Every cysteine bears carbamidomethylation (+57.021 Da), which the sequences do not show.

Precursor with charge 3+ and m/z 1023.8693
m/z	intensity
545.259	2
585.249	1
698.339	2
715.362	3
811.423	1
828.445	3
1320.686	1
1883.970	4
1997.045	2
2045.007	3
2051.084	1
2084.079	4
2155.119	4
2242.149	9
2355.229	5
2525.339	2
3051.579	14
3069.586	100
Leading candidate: QSTLDGLLSASLPVWLENHSAVTVVM(ox)ASK [0.85]
Modified residues: oxidation on M26
Chemical formula: C135H221N35O44S
Calculated mass: 3068.5852 Da
Mass error: +0.3 ppm
Bonds covered: 8 of 28
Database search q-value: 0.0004
Protein: Trifunctional purine biosynthetic protein adenosine-3 (Gart, Q64737)
Species: Mus musculus
Residues whose order the peaks leave open: Q1-L4, G6-L7, P13-K29
Annotated peaks:
mz,ion
545.259,b5
585.249,b6-NH3
698.339,b7-NH3
715.362,b7
811.423,b8-NH3
828.445,b8
1320.686,y25++
1883.970,y17
1997.045,y18
2084.079,y19
2155.119,y20
2242.149,y21
2355.229,y22
2525.339,y24
3069.586,parent

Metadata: Derived from Mus musculus. Proximity-biotinylated lysates (1 mg) digested with LysC/trypsin; biotinylated peptides enriched with anti-biotin antibody beads; C18 Stage tips; nanoElute C18 90 min gradient; timsTOF Pro positive mode PASEF. Recorded for this sample: treatment: proximity-dependent biotinylation of Lima1 interactors; extract: anti-biotin antibody enrichment of biotinylated peptides. The proteins had been digested by trypsin. Measurements were performed with timsTOF Pro as the instrument. Fragments with a clear isotope pattern were recalculated as singly charged ions.